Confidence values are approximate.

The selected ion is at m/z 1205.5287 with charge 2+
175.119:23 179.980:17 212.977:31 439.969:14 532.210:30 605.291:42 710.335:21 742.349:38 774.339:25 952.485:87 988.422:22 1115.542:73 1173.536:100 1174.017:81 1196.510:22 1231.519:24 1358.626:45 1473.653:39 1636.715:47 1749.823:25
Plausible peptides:
1) PTM[Oxidation]ADELYDQDYPIHSVEDR (probable)
Modifications: oxidation on M3; Precursor mass error: -0.1 ppm; Bond coverage: 10 of 19; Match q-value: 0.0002; Measured neutral mass: 2409.043 Da
Explained peaks:
175.119 23 y1
179.980 17 ?
212.977 31 ?
439.969 14 ?
532.210 30 b5
605.291 42 y5
710.335 21 b7-CH4SO
742.349 38 y6
774.339 25 b7
952.485 87 y8
988.422 22 y16-H2O++
1115.542 73 y9
1173.536 100 precursor-CH4SO++
1174.017 81 ?
1196.510 22 precursor-H2O++
1231.519 24 b11-CH4SO
1358.626 45 y11
1473.653 39 y12
1636.715 47 y13
1749.823 25 y14

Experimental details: Organism(s): Bos taurus. The sample: strain: German Holstein; material: kidney cortex and medulla; medium: total mixed ration, 15% crude protein. Peptides were generated by digestion with trypsin. What were the spectra measured on? Q Exactive HF.